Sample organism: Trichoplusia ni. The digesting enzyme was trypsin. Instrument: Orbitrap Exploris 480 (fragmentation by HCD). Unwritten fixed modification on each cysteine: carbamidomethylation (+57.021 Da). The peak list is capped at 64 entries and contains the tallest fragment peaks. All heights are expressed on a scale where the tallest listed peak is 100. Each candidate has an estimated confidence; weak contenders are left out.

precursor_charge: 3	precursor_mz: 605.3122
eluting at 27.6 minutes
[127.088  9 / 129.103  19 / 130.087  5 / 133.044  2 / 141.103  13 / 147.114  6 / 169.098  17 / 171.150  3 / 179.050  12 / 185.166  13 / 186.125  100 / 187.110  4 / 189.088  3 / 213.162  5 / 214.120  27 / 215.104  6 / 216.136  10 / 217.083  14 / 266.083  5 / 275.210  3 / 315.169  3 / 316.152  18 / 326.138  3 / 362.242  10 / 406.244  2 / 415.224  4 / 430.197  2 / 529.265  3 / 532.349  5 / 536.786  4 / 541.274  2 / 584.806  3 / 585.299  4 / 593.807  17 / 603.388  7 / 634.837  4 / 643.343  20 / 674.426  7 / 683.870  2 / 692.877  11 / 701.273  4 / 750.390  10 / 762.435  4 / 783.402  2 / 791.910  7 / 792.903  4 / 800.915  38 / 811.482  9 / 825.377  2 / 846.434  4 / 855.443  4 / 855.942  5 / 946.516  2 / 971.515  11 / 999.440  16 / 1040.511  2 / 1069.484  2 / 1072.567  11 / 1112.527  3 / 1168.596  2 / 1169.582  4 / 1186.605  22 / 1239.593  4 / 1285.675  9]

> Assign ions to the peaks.
147.114 → y1
275.210 → y2
362.242 → y3
532.349 → y5
603.388 → y6
674.426 → y7
811.482 → y8
406.244 → y8(2+)
971.515 → y9
1072.567 → y10
536.786 → y10(2+)
1186.605 → y11
593.807 → y11(2+)
1285.675 → y12
643.343 → y12(2+)
692.877 → y13(2+)
750.390 → y14(2+)
800.915 → y15(2+)
214.120 → b2
315.169 → b3
430.197 → b4
529.265 → b5
129.103 → y1-H2O
130.087 → y1-NH3
1168.596 → y11-H2O
1169.582 → y11-NH3
584.806 → y11-H2O(2+)
585.299 → y11-NH3(2+)
683.870 → y13-H2O(2+)
791.910 → y15-H2O(2+)
186.125 → a2
187.110 → int DV-CO
189.088 → int TD-CO
215.104 → int DV
216.136 → int SK
217.083 → int TD
316.152 → int VTD
415.224 → int VTDV
133.044 → immonium C(cam)

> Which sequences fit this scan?
NVTDVVNTCHAAGISKK (secure, 99%)